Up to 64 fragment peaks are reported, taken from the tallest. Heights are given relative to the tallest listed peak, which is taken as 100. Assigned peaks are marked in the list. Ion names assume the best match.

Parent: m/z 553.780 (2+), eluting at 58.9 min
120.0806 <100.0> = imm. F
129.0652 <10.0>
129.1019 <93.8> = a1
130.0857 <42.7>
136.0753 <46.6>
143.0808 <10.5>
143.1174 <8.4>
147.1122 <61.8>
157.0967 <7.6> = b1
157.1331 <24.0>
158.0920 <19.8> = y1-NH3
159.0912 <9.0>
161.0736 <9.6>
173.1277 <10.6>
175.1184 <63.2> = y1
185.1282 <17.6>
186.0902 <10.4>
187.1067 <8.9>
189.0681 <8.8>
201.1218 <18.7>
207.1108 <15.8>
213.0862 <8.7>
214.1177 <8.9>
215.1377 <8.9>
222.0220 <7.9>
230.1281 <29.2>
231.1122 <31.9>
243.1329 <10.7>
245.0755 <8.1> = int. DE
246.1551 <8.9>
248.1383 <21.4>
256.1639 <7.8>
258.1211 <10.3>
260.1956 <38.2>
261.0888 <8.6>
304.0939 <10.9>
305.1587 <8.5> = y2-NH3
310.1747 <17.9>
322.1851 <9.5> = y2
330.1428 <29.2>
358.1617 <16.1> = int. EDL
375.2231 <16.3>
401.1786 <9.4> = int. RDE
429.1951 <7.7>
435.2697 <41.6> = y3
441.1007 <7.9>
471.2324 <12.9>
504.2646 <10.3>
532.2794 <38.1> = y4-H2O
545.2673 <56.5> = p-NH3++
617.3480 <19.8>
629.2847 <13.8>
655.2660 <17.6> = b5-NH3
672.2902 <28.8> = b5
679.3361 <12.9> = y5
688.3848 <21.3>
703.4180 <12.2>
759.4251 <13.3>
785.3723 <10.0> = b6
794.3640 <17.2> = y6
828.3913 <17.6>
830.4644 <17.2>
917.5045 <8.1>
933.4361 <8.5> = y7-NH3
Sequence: [Carbamyl]-LRDEDLFR
Estimated probability: 85%
Molecular formula: C47H75N15O16; Calculated monoisotopic mass: 1105.5516 Da; Backbone bonds with an ion: 6 of 7; Protein's organism: Mus musculus; Stretches of unproven order: E4-D5

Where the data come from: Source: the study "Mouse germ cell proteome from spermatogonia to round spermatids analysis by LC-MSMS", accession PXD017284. The sample analysed here came from Mus musculus. The sample: material: male germ cells; fraction: fraction 1. Proteins were subjected to digestion with trypsin. Acquired on Q Exactive HF with HCD.